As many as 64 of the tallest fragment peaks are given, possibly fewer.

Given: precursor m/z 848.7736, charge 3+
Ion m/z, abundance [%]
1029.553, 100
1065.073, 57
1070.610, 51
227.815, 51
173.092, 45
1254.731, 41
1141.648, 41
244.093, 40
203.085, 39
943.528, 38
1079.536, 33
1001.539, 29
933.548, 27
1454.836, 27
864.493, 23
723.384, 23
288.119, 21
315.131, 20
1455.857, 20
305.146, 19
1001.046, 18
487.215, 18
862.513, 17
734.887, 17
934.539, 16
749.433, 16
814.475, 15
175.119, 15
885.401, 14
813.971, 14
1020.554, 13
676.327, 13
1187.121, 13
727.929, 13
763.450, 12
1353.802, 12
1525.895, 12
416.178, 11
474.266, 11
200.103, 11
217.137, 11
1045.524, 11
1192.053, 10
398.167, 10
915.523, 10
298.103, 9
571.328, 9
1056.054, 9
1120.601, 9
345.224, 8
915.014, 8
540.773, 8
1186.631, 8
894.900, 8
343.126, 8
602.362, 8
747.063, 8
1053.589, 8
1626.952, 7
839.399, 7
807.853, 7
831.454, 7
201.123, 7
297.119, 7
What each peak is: 175.119 [y1 +R], 345.224 [y3 +GL], 474.266 [y4 +E], 602.362 [y5 +K], 749.433 [y6 +F], 862.513 [y7 +I], 933.548 [y8 +A], 1070.610 [y9 +H], 1141.648 [y10 +A], 571.328 [y10++], 1254.731 [y11 +L], 1353.802 [y12 +V], 1454.836 [y13 +T], 727.929 [y13++], 1525.895 [y14 +A], 763.450 [y14++], 813.971 [y15++ +T], 864.493 [y16++ +T], 915.014 [y17++ +T], 943.528 [y18++ +G], 1001.046 [y19++ +D], 1029.553 [y20++ +G], 1065.073 [y21++ +A], 173.092 [b2 +TA], 288.119 [b3 +D], 416.178 [b4 +Q], 487.215 [b5 +A], 1053.589 [y9-NH3], 1020.554 [y20-H2O++], 398.167 [b4-H2O], 200.103 [internal QA], 201.123 [internal TV], 244.093 [internal DQ], 315.131 [internal ADQ], 814.475 [y15++ 13C], 915.523 [y17++ 13C], 1001.539 [y19++ 13C]
Matches:
- TADQAGDGTTTATVLAHAIFKEGLR (0.99)
Modified residues: none
Elemental formula: C109H178N32O38
Calculated monoisotopic mass: 2543.2980 Da
Precursor mass error: +0.4 ppm
Intensity explained: 68%
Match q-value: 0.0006
Protein: Chaperonin GroEL (groEL, O69289)
Taxon: Campylobacter jejuni
Observed mass: 2543.299 Da
Stretches of unproven order: T1-A2, G23-L24

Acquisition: Proteins were proteolysed with trypsin. The peptides were measured on Orbitrap Exploris 240.